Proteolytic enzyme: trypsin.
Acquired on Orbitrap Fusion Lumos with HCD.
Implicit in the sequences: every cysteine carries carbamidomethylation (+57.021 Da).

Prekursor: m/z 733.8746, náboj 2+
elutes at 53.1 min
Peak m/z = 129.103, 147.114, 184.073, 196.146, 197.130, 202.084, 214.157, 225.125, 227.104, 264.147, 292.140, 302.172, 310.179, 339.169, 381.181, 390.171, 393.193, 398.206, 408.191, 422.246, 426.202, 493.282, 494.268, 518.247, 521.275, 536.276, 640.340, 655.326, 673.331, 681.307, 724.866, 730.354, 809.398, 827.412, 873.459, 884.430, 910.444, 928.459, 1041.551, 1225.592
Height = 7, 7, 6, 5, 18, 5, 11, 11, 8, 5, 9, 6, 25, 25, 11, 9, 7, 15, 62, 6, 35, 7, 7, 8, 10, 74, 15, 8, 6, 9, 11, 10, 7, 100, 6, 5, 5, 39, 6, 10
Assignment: [-17.0265]-QLNSLTPGHPEYK
Chance of being right: 99%
Theoretical neutral mass: 1465.7201 Da | Error: +9.9 ppm | Cleavages seen: 10 of 12 | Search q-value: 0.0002 | Residues the ladder does not order: Q1-L2, P10-E11
Peaks accounted for: y1 +K 147.114 | y2 +Y 310.179 | y4 +PE 536.276 | y5 +H 673.331 | y6 +G 730.354 | y7 +P 827.412 | y8 +T 928.459 | y9 +L 1041.551 | y9²⁺ 521.275 | b2 +[-17.0265]-QL 225.125 | b3 +N 339.169 | b4 +S 426.202 | b6 +LT 640.340 | y1-H2O 129.103 | y5-H2O 655.326 | y7-H2O 809.398 | y8-H2O 910.444 | y11-NH3 1225.592 | b4-H2O 408.191 | a2 197.130 | a4 398.206 | parent-H2O²⁺ 724.866 | int. NS-H2O 184.073 | int. NS 202.084 | int. PE 227.104 | int. PGH 292.140 | int. SLT 302.172 | int. PEY 390.171 | int. TPGH 393.193 | int. PGHPEY 681.307